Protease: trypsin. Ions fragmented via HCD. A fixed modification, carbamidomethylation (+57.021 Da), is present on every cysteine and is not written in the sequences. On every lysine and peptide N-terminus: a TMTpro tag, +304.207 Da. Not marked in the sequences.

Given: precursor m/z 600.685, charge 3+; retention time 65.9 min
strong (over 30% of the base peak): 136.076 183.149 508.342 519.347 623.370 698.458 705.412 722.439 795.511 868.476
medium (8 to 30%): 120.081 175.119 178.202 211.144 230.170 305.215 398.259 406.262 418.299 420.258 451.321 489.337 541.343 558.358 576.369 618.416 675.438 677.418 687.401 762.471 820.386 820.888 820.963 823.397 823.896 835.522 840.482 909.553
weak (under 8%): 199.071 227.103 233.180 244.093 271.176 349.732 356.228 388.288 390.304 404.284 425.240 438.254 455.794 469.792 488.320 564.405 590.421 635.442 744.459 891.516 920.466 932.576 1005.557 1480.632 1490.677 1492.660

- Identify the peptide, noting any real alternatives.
  LASEYPLVDGK [very strong]

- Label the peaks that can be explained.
  y1 (451.32), y2 (508.34), y3 (623.37), y4 (722.44), y5 (835.52), y6 (932.58), b1 (418.30), b2 (489.34), b3 (576.37), b4 (705.41), b5 (868.48), b3-H2O (558.36), b4-H2O (687.40), a1 (390.30), a4 (677.42), a5 (840.48), internal-PL-CO (183.15), internal-PL (211.14), internal-PLVD (425.24), immonium Y (136.08), tag ion (305.22)

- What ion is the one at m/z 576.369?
  The signal at m/z 576.369 is annotated b3: the first 3 residues (LAS), charge 1+.

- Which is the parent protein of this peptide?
  Hydroxymethylglutaryl-CoA synthase, mitochondrial (Hmgcs2, P54869), residues 246 to 256.

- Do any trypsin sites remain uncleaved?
  None were missed.

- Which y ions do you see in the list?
  y1, y2, y3, y4, y5 and y6.